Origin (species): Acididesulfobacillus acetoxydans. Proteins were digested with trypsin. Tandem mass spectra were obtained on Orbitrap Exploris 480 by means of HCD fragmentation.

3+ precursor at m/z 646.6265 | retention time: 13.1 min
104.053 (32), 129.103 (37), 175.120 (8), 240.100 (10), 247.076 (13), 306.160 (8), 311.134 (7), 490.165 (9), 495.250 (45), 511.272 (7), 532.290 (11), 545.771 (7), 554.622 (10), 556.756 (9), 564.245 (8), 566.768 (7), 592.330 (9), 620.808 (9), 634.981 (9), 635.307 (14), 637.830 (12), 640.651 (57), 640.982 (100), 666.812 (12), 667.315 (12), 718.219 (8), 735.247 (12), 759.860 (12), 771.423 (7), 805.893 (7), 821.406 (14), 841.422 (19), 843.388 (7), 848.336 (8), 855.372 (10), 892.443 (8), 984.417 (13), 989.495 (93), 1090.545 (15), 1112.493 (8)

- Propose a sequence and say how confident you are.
    MDNEMNLTPANDTSEKK (99%)

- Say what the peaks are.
  104.053 (Imm-M), 129.103 (y1-18), 247.076 (b2), 490.165 (b4), 495.250 (y9^2), 545.771 (y10^2), 592.330 (y5), 718.219 (b6-17), 735.247 (b6), 821.406 (y7), 848.336 (b7), 892.443 (y8), 989.495 (y9), 1090.545 (y10)